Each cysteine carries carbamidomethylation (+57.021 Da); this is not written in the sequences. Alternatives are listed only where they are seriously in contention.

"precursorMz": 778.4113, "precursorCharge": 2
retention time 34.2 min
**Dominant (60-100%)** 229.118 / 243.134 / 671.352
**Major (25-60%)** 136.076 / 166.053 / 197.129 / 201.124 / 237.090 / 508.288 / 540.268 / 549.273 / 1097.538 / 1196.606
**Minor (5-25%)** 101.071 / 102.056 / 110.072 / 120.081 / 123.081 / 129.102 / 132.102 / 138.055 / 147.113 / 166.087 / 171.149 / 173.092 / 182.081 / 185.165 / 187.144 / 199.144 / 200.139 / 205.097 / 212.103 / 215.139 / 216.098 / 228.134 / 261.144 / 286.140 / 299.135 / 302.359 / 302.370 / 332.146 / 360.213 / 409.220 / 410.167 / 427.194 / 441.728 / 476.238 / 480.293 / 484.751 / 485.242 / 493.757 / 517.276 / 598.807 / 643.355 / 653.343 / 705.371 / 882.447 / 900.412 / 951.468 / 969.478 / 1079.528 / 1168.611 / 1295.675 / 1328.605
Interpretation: ASIHVYPNSQVVEL - 99%
Mods: none; Formula: C70H110N18O22; Precursor error: +2.5 ppm; Cleavages seen: 9 of 13; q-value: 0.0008; Observed mass: 1554.808 Da
Peak assignments: [(101.071, "imm(Q)"), (102.056, "imm(E)"), (110.072, "imm(H)"), (132.102, "y1"), (136.076, "imm(Y)"), (171.149, "int(VV-CO)"), (199.144, "int(VV)"), (200.139, "int(QV-CO)"), (201.124, "int(SI)"), (212.103, "int(PN)"), (216.098, "int(SQ)"), (228.134, "int(QV)"), (229.118, "int(VE)"), (243.134, "y2-H2O"), (261.144, "y2"), (299.135, "int(PNS)"), (360.213, "y3"), (409.220, "b4"), (427.194, "int(PNSQ)"), (441.728, "b8²⁺"), (476.238, "b9-H2O²⁺"), (480.293, "a5"), (485.242, "b9²⁺"), (508.288, "b5"), (540.268, "b10-H2O²⁺"), (549.273, "b10²⁺"), (598.807, "b11²⁺"), (643.355, "a6"), (653.343, "b6-H2O"), (671.352, "b6"), (882.447, "b8"), (951.468, "b9-H2O"), (969.478, "b9"), (1079.528, "b10-H2O"), (1097.538, "b10"), (1168.611, "a11"), (1196.606, "b11"), (1295.675, "b12")]

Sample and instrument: Species of origin: Legionella pneumophila. Digested with trypsin. Instrument: Q Exactive; fragmentation: HCD.